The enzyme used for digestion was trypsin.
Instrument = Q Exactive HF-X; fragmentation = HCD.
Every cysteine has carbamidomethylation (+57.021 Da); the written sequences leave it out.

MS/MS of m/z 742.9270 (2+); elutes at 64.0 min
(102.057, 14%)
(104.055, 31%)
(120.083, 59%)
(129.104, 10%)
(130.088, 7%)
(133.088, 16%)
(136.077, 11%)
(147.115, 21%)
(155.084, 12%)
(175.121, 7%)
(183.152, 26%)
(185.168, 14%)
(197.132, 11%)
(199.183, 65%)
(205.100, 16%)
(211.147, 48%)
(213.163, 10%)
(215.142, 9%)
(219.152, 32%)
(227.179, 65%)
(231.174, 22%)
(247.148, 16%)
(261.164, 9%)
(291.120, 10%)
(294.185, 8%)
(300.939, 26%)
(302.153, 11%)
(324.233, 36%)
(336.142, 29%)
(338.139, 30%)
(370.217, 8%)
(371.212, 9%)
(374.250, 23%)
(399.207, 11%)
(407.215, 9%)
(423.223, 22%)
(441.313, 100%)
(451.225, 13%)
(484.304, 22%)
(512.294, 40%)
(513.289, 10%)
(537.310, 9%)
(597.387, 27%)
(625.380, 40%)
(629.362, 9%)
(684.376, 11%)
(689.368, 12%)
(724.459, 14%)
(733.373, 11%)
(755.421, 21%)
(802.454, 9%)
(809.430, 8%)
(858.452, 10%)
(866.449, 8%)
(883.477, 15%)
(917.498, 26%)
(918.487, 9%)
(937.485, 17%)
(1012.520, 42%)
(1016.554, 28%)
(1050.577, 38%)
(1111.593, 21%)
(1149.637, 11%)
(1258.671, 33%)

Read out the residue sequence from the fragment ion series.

Neutral mass 1483.839 Da (precursor m/z 742.9270, 2+).

y ladder (C-terminus first), start = water + proton (19.018):
y1 147.115: +128.097 = K
y 537.310: +390.195 = a stretch of undetermined residues
y 684.376: +147.066 = F
y 755.421: +71.045 = A
y 883.477: +128.056 = Q
y 1012.520: +129.043 = E
y 1111.593: +99.073 = V
y 1258.671: +147.078 = F
MH+ minus the last y ion: 226.18 = a gap consistent with L/I + L/I

b ions in order from the N-terminus, measured from a proton (1.007):
b2 227.179: +226.172 = a gap consistent with L/I + L/I
b3 374.250: +147.071 = F

What the steps support is (226.172 Da)FVEQAF(390.195 Da)K; they leave the rest open.

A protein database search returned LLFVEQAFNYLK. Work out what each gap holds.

- LL: calculated 226.168, observed 226.172
- NYL: calculated 390.190, observed 390.195
Total: 1483.808 Da calculated, 1483.839 Da from the precursor.

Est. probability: 0.99
Fragment annotation:
- immonium E, 102.06
- immonium F, 120.08
- y1-H2O, 129.10
- y1-NH3, 130.09
- immonium Y, 136.08
- y1, 147.12
- a2, 199.18
- b2, 227.18
- b3, 374.25
- y4, 537.31
- y5, 684.38
- y6, 755.42
- y7-NH3, 866.45
- y7, 883.48
- y8, 1012.52
- y9, 1111.59
- y10, 1258.67